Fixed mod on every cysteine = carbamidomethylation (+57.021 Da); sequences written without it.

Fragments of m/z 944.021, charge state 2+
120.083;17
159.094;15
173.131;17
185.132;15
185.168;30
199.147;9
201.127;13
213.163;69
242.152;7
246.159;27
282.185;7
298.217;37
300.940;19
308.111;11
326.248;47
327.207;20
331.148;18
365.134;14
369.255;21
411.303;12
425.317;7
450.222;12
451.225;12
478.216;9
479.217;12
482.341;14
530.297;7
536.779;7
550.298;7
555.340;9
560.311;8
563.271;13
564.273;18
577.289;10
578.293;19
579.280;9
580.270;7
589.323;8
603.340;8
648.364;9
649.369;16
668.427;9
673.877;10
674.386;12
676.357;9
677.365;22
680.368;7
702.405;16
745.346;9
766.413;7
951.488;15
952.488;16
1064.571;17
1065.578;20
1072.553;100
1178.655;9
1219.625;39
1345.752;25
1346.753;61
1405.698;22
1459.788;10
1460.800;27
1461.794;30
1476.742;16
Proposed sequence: AILIAWFPGSEGANALTR (0.90)
Chemical formula: C87H135N23O24
Calculated monoisotopic mass: 1886.0050 Da
Share of listed intensity explained: 28%
Bonds covered: 7 of 17
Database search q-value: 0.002
Order taken from the database: A1-I2, P8-E11, G12-R18
Peak labels:
mz,ion
120.083,immonium F
159.094,immonium W
185.132,b2
298.217,b3
411.303,b4
451.225,y9-NH3^2
482.341,b5
536.779,y11^2
668.427,b6
702.405,y7
1072.553,y11
1219.625,y12
1405.698,y13
1476.742,y14

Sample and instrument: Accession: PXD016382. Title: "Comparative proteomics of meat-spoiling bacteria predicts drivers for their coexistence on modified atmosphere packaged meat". Sample details: material: bacterial cells; medium: meat simulation medium; time: exponential growth phase. Enzyme used for proteolysis: trypsin. The mass spectrometer used was Q Exactive HF-X, with HCD as the fragmentation method.